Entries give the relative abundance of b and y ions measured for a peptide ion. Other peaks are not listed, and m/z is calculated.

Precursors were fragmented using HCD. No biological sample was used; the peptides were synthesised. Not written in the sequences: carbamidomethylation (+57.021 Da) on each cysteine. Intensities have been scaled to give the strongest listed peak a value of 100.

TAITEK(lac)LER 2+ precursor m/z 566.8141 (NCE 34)
MZ:173.092 h:35 id:b2
MZ:175.119 h:42 id:y1
MZ:286.176 h:6 id:b3
MZ:304.162 h:7 id:y2
MZ:417.246 h:7 id:y3
MZ:424.230 h:3 id:y6^2
MZ:617.362 h:18 id:y4
MZ:746.404 h:32 id:y5
MZ:847.452 h:100 id:y6
MZ:960.536 h:43 id:y7
MZ:1031.573 h:6 id:y8

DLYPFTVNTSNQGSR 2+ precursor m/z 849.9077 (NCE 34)
MZ:175.119 h:28 id:y1
MZ:229.118 h:31 id:b2
MZ:262.151 h:3 id:y2
MZ:319.172 h:7 id:y3
MZ:392.182 h:4 id:b3
MZ:489.234 h:3 id:b4
MZ:561.274 h:3 id:y5
MZ:648.306 h:22 id:y6
MZ:654.321 h:14 id:y12^2
MZ:735.852 h:6 id:y13^2
MZ:749.354 h:30 id:y7
MZ:863.397 h:80 id:y8
MZ:962.465 h:46 id:y9
MZ:1063.513 h:76 id:y10
MZ:1210.581 h:27 id:y11
MZ:1307.634 h:100 id:y12

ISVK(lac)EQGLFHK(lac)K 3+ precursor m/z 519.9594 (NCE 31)
MZ:147.113 h:100 id:y1
MZ:201.123 h:68 id:b2
MZ:242.648 h:1 id:y3^2
MZ:300.192 h:11 id:b3
MZ:315.179 h:4 id:b5^2
MZ:347.229 h:23 id:y2
MZ:379.208 h:2 id:b6^2
MZ:401.235 h:7 id:y6^2
MZ:464.261 h:5 id:b8^2
MZ:484.288 h:40 id:y3
MZ:529.785 h:16 id:y8^2
MZ:606.325 h:14 id:b10^2
MZ:629.843 h:79 id:y9^2
MZ:631.356 h:2 id:y4
MZ:679.377 h:20 id:y10^2
MZ:722.893 h:57 id:y11^2
MZ:801.462 h:49 id:y6
MZ:814.430 h:1 id:b7
MZ:1058.563 h:16 id:y8

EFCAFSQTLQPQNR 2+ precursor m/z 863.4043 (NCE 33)
MZ:175.119 h:9 id:y1
MZ:277.118 h:7 id:b2
MZ:289.162 h:4 id:y2
MZ:437.149 h:13 id:b3
MZ:508.186 h:6 id:b4
MZ:514.273 h:100 id:y4
MZ:642.332 h:18 id:y5
MZ:655.254 h:3 id:b5
MZ:755.416 h:14 id:y6
MZ:856.464 h:24 id:y7
MZ:984.522 h:14 id:y8
MZ:1071.554 h:49 id:y9
MZ:1218.623 h:26 id:y10
MZ:1289.660 h:17 id:y11
MZ:1449.690 h:5 id:y12

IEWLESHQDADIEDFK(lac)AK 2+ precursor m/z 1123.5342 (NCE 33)
MZ:147.113 h:48 id:y1
MZ:218.150 h:100 id:y2
MZ:243.134 h:45 id:b2
MZ:418.266 h:57 id:y3
MZ:429.213 h:81 id:b3
MZ:542.297 h:12 id:b4
MZ:565.334 h:55 id:y4
MZ:680.361 h:32 id:y5
MZ:744.852 h:12 id:y12^2
MZ:809.404 h:27 id:y6
MZ:841.371 h:11 id:b14^2
MZ:852.889 h:11 id:y14^2
MZ:895.431 h:17 id:b7
MZ:909.431 h:9 id:y15^2
MZ:922.488 h:22 id:y7
MZ:1002.471 h:14 id:y16^2
MZ:1023.489 h:22 id:b8
MZ:1037.515 h:20 id:y8
MZ:1066.992 h:7 id:y17^2
MZ:1108.552 h:32 id:y9
MZ:1138.516 h:20 id:b9
MZ:1209.553 h:12 id:b10
MZ:1223.579 h:34 id:y10
MZ:1324.580 h:50 id:b11
MZ:1351.638 h:19 id:y11
MZ:1437.664 h:19 id:b12
MZ:1488.697 h:20 id:y12
MZ:1566.707 h:7 id:b13
MZ:1575.729 h:21 id:y13
MZ:1681.734 h:18 id:b14
MZ:1704.771 h:11 id:y14
MZ:1828.802 h:9 id:b15

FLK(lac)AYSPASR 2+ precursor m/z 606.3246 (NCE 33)
MZ:175.119 h:8 id:y1
MZ:261.160 h:8 id:b2
MZ:262.151 h:1 id:y2
MZ:333.188 h:1 id:y3
MZ:430.241 h:20 id:y4
MZ:461.276 h:25 id:b3
MZ:476.248 h:8 id:y8^2
MZ:517.273 h:28 id:y5
MZ:532.313 h:2 id:b4
MZ:532.790 h:1 id:y9^2
MZ:680.336 h:63 id:y6
MZ:751.373 h:100 id:y7
MZ:951.489 h:67 id:y8
MZ:1064.573 h:2 id:y9

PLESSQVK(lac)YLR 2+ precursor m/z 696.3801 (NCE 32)
MZ:175.119 h:43 id:y1
MZ:211.144 h:80 id:b2
MZ:288.203 h:20 id:y2
MZ:340.187 h:34 id:b3
MZ:427.219 h:17 id:b4
MZ:451.266 h:23 id:y3
MZ:471.251 h:4 id:b8^2
MZ:514.251 h:8 id:b5
MZ:591.312 h:5 id:y9^2
MZ:642.309 h:9 id:b6
MZ:651.382 h:25 id:y4
MZ:741.378 h:2 id:b7
MZ:750.451 h:26 id:y5
MZ:878.509 h:16 id:y6
MZ:941.494 h:2 id:b8
MZ:965.541 h:28 id:y7
MZ:1052.573 h:57 id:y8
MZ:1104.557 h:2 id:b9
MZ:1181.616 h:100 id:y9
MZ:1294.700 h:42 id:y10

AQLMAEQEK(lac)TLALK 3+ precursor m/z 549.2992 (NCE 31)
MZ:147.113 h:100 id:y1
MZ:200.103 h:61 id:b2
MZ:260.197 h:76 id:y2
MZ:273.186 h:5 id:y5^2
MZ:313.187 h:26 id:b3
MZ:331.234 h:23 id:y3
MZ:373.245 h:19 id:y6^2
MZ:437.766 h:4 id:y7^2
MZ:444.318 h:21 id:y4
MZ:501.795 h:12 id:y8^2
MZ:515.265 h:14 id:b5
MZ:545.366 h:43 id:y5
MZ:644.307 h:2 id:b6
MZ:658.332 h:37 id:b11^2
MZ:693.850 h:2 id:b12^2
MZ:745.482 h:17 id:y6
MZ:750.392 h:2 id:b13^2
MZ:874.524 h:17 id:y7
MZ:901.408 h:5 id:b8
MZ:1002.583 h:7 id:y8
MZ:1131.626 h:2 id:y9
MZ:1202.572 h:1 id:b10
MZ:1202.663 h:1 id:y10